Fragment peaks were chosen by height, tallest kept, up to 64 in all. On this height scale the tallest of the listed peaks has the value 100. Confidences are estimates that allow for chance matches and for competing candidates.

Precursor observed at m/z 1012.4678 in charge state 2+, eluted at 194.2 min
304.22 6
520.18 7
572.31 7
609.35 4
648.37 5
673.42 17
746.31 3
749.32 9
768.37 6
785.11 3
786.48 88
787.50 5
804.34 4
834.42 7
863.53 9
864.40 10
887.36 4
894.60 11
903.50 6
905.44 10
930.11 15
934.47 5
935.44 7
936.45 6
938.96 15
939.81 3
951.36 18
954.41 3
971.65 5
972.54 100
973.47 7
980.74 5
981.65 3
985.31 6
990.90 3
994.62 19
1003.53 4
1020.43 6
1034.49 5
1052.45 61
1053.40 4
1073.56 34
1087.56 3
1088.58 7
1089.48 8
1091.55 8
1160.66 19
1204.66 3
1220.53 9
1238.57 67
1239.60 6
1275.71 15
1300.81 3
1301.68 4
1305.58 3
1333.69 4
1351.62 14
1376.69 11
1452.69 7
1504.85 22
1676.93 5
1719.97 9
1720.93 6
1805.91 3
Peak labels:
520.18 y5
648.37 y6 +Q
749.32 y7 +T
864.40 y8 +D
951.36 y9 +S
1052.45 y10 +T
1238.57 y11 +W
1351.62 y12 +L
1452.69 y13 +T
572.31 b3 +[TMT6plex]-DNL
673.42 b4 +T
786.48 b5 +L
972.54 b6 +W
1073.56 b7 +T
1160.66 b8 +S
1275.71 b9 +D
1376.69 b10 +T
1504.85 b11 +Q
1676.93 b13 +GD
1805.91 b14 +E
934.47 y9-NH3
1034.49 y10-H2O
1220.53 y11-H2O
1333.69 y12-H2O
768.37 b5-H2O
1003.53 parent-H2O++
787.50 b5 isotope
973.47 b6 isotope
1053.40 y10 isotope
1239.60 y11 isotope
Top candidate: [TMT6plex]-DNLTLWTSDTQGDEAE, probability 0.99
Chemical formula: C82[13C]4H131N20[15N]O35; Theoretical neutral mass: 2022.9221 Da; Mass error: -0.5 ppm; Backbone bonds with an ion: 11 of 15; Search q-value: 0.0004; From protein: 14-3-3 protein zeta/delta (Ywhaz, P63102); Position in protein: 223-238; Peptide ends: one end was not made by the enzyme; Residues whose order the peaks leave open: D1-L3, G12-D13, A15-E16

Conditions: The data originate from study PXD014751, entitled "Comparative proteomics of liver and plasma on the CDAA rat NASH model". The analysed material came from Rattus norvegicus. Sample details: strain: Han Wistar (RjHan:WI); time: 12 weeks on diet; diet: CDAA and CSAA animals mixed in one TMT plex. Protein cleavage by trypsin. MS/MS on Orbitrap Fusion Lumos, fragmentation by CID. Fragment masses are of low resolution, good to about 0.5 m/z.